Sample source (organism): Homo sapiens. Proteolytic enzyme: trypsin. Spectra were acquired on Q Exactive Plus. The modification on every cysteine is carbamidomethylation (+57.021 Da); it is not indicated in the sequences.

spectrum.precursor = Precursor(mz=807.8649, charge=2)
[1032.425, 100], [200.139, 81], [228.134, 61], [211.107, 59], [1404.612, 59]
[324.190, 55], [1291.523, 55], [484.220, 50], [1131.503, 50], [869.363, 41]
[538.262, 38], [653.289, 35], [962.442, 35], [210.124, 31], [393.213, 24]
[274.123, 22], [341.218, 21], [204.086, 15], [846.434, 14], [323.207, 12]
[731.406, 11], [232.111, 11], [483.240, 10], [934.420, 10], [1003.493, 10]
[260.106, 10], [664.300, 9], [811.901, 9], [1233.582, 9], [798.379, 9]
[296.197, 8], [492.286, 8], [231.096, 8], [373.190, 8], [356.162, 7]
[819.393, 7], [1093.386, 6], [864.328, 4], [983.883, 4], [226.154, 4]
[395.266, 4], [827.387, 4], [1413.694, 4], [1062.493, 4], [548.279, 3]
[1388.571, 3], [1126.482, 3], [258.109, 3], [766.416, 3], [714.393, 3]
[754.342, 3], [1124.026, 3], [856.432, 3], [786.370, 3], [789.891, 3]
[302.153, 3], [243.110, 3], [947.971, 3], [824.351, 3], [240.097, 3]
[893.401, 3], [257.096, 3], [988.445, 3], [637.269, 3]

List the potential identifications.
(-17.03)-QVICVYTDDFTDR
How sure: secure

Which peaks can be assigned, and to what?
ion	m/z
b2	211.11
int(CV-CO)	232.11
int(CV)	260.11
int(IC)	274.12
a3	296.20
b3	324.19
int(VIC)	373.19
b4	484.22
y4	538.26
y10-H2O++	637.27
y5	653.29
y7	869.36
y8	1032.43
y9	1131.50
y10	1291.52
y11	1404.61